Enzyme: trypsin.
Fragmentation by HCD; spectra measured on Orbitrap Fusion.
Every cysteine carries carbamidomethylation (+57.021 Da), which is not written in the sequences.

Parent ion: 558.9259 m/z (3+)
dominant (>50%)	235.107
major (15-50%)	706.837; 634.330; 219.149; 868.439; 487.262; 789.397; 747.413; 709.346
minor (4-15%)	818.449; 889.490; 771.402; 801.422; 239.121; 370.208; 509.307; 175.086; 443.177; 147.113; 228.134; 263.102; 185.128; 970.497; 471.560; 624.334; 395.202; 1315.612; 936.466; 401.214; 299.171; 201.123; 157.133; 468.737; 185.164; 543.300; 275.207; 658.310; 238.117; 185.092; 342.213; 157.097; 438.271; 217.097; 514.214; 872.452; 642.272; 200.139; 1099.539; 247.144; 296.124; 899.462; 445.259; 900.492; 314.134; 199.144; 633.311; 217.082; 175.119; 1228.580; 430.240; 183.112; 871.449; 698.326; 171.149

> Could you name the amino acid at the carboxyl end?
Lysine, written K.

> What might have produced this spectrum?
DFPSEEAQFDAYKK
Conf.: 0.99
Alternatives: none close

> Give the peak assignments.
a2 at 235.107, y12²⁺ at 706.837, y6 at 771.402, y4 at 509.307, int PSEE at 443.177, y1 at 147.113, b2 at 263.102, y8 at 970.497, y12³⁺ at 471.560, y5 at 624.334, y11 at 1315.612, y2 at 275.207, y11²⁺ at 658.310, y3 at 438.271, int PSEEA at 514.214, int PSEEAQ at 642.272, y9 at 1099.539, int PSE-H2O at 296.124, y7 at 899.462, int PSE at 314.134, y10 at 1228.580, y12-NH3²⁺ at 698.326